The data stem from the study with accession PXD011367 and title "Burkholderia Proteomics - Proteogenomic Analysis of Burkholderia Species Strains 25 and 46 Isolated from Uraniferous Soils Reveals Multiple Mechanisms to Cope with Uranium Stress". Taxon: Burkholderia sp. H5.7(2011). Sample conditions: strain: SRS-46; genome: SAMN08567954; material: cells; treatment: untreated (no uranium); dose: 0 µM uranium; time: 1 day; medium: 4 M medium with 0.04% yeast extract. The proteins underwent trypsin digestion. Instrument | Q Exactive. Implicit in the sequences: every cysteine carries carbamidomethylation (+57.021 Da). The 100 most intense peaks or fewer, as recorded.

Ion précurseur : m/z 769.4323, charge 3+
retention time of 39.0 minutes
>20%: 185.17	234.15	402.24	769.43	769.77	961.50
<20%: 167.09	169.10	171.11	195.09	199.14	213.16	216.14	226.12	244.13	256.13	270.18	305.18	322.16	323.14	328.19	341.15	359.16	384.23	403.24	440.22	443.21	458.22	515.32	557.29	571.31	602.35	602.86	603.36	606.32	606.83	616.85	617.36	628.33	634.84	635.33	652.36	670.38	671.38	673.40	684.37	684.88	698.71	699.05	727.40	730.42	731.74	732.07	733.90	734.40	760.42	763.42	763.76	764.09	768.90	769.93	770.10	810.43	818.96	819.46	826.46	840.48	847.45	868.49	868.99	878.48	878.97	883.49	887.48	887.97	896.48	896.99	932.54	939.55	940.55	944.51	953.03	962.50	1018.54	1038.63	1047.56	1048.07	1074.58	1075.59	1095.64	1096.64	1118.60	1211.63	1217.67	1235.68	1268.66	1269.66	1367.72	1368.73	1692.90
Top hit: LVDDKVVAVVGHLNSGTSIPASK (confidence 0.99)
Mass error: +4.7 ppm
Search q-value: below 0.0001
Precursor neutral mass: 2305.275 Da
Fragment assignments: 167.09 internal GH-CO, 169.10 internal PA, 171.11 internal VA, 185.17 a2, 195.09 internal GH, 199.14 internal VV, 213.16 b2, 216.14 y2-H2O, 234.15 y2, 244.13 internal DK, 256.13 internal PAS, 270.18 internal VVA, 305.18 y3, 328.19 b3, 359.16 internal DDK, 384.23 y4-H2O, 402.24 y4, 403.24 y4+i, 443.21 b4, 458.22 internal VDDK, 515.32 y5, 571.31 b5, 602.35 y6, 606.32 y12^2, 606.83 y12^2+i, 616.85 b12^2, 617.36 b12^2+i, 634.84 y13^2, 635.33 y13^2+i, 652.36 b6-H2O, 670.38 b6, 671.38 b6+i, 673.40 b13^2, 684.37 y14^2, 684.88 y14^2+i, 698.71 y21^3, 699.05 y21^3+i, 730.42 b14^2, 731.74 y22^3, 733.90 y15^2, 734.40 y15^2+i, 760.42 y8, 763.42 p-H2O^3, 763.76 p-NH3^3, 764.09 p-NH3^3+i, 769.43 p^3, 769.77 p^3+i, 770.10 p^3+2i, 810.43 y17-NH3^2, 818.96 y17^2, 819.46 y17^2+i, 840.48 b8, 847.45 y9, 868.49 y18^2, 868.99 y18^2+i, 887.48 b18-H2O^2, 887.97 b18-H2O^2+i, 896.48 b18^2, 932.54 y19^2, 939.55 b9, 940.55 b9+i, 944.51 b19-NH3^2, 953.03 b19^2, 961.50 y10, 962.50 y10+i, 1038.63 b10, 1047.56 y21^2, 1048.07 y21^2+i, 1074.58 y11, 1075.59 y11+i, 1095.64 b11, 1096.64 b11+i, 1211.63 y12, 1268.66 y13, 1269.66 y13+i, 1367.72 y14, 1368.73 y14+i